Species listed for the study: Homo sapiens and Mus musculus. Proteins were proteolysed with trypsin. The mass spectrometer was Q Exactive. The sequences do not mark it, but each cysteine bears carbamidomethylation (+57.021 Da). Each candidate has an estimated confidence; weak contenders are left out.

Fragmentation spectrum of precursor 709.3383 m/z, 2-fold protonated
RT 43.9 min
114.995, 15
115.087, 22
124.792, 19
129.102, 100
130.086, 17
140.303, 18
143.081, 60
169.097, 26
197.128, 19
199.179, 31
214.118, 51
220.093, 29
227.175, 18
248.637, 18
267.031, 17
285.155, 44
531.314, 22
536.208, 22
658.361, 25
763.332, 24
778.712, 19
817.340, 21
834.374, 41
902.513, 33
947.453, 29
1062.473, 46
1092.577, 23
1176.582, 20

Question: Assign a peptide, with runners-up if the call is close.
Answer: {"AAAAADLANRSGESN": 0.99}

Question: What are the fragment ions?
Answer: {"220.093": "y2", "763.332": "y7", "834.374": "y8", "947.453": "y9", "1062.473": "y10", "143.081": "b2", "214.118": "b3", "285.155": "b4", "817.340": "y8-17", "115.087": "a2"}

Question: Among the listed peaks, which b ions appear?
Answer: b2, b3 and b4.

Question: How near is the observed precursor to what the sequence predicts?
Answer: theoretical_mz=709.3369; error=+1.9 ppm.

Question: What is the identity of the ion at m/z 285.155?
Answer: It is b4 at m/z 285.155: the first 4 residues (AAAA), charge 1+.